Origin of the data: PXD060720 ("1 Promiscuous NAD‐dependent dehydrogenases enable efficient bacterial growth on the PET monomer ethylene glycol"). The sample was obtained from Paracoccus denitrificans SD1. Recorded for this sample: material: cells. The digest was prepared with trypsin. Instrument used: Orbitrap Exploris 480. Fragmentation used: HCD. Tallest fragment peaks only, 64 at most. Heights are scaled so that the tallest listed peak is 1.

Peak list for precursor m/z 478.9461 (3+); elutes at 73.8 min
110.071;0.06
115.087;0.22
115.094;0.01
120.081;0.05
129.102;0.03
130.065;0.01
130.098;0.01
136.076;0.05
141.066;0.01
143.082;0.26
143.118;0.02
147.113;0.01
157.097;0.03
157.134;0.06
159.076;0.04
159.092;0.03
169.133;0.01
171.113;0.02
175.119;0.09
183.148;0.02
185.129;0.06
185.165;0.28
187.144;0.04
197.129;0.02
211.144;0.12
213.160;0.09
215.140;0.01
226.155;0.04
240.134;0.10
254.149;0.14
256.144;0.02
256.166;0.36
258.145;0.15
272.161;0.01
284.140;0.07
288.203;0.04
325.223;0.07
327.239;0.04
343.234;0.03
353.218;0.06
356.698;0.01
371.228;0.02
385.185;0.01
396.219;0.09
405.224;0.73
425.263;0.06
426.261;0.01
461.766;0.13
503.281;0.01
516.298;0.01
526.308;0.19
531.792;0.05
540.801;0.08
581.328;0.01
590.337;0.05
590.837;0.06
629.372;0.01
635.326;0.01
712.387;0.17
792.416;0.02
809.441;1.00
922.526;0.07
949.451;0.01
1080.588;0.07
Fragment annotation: 175.12 = y1+, 288.20 = y2+, 425.26 = y3+, 526.31 = y4+, 712.39 = y5+, 356.70 = y5++, 809.44 = y6+, 405.22 = y6++, 922.53 = y7+, 461.77 = y7++, 1080.59 = y9+, 540.80 = y9++, 590.34 = y10++, 143.08 = b2+, 256.17 = b3+, 792.42 = y6-NH3+, 396.22 = y6-H2O++, 503.28 = y8-H2O++, 531.79 = y9-H2O++, 581.33 = y10-H2O++, 115.09 = a2+, 129.10 = internal-VG-CO, 141.07 = internal-GT-H2O, 157.10 = internal-VG, 157.13 = internal-AL-CO, 159.08 = internal-GT, 183.15 = internal-LP-CO, 185.13 = internal-AL, 185.17 = internal-LV-CO, 187.14 = internal-TL-CO, 197.13 = internal-TL-H2O, 211.14 = internal-LP, 213.16 = internal-LV, 215.14 = internal-TL, 240.13 = internal-VGT-H2O, 254.15 = internal-GTL-H2O, 256.14 = internal-PW-CO, 258.15 = internal-VGT, 272.16 = internal-GTL, 284.14 = internal-PW, 371.23 = internal-LVGT, 385.19 = internal-PWT, 635.33 = internal-PWTHI, 110.07 = imm H, 159.09 = imm W, 590.84 = y10++ isotope
First choice: AALVGTLPWTHIR
Conf.: 99%
PTMs: none
Calculated mass: 1433.8143 Da
Share of listed intensity explained: 91%
Bond coverage: 10 of 12
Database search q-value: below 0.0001
Species: Paracoccus denitrificans
Order not shown by the fragments: G5-T6